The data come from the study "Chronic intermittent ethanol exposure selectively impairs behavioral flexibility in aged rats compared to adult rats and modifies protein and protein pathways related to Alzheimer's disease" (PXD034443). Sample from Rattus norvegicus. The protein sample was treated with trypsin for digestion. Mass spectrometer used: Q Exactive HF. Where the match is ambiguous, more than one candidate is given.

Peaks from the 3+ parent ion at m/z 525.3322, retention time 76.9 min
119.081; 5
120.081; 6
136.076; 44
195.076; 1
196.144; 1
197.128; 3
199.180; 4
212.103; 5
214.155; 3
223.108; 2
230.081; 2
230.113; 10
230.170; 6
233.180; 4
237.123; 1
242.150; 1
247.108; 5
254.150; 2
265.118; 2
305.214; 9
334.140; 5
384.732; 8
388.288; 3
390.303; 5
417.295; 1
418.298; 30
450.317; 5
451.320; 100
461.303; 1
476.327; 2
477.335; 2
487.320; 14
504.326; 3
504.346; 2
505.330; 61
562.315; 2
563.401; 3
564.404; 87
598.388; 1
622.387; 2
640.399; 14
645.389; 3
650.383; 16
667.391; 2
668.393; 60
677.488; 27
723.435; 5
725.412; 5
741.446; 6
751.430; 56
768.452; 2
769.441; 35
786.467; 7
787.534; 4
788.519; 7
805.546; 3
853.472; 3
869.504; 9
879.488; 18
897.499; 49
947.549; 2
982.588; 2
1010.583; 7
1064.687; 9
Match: [TMTpro]-LSYTQLLK[TMTpro]
Confidence: secure, 99%
Alternatives: n/a
Modified residues: a TMTpro tag on the N-terminus and a TMTpro tag on K8; Molecular formula: C61[13C]14H126N12[15N]4O19; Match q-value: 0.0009
Marked peaks: 136.076 is immonium Y | 212.103 is int. TQ-H2O | 214.155 is int. QL-CO | 230.113 is int. TQ | 237.123 is int. YT-CO | 242.150 is int. QL | 247.108 is int. YT-H2O | 265.118 is int. YT | 305.214 is cleaved tag | 390.303 is a1 | 418.298 is b1 | 451.320 is y1 | 477.335 is a2 | 487.320 is b2-H2O | 505.330 is b2 | 564.404 is y2 | 640.399 is a3 | 650.383 is b3-H2O | 668.393 is b3 | 677.488 is y3 | 741.446 is a4 | 751.430 is b4-H2O | 769.441 is b4 | 787.534 is y4-H2O | 788.519 is y4-NH3 | 805.546 is y4 | 869.504 is a5 | 879.488 is b5-H2O | 897.499 is b5 | 982.588 is a6 | 1010.583 is b6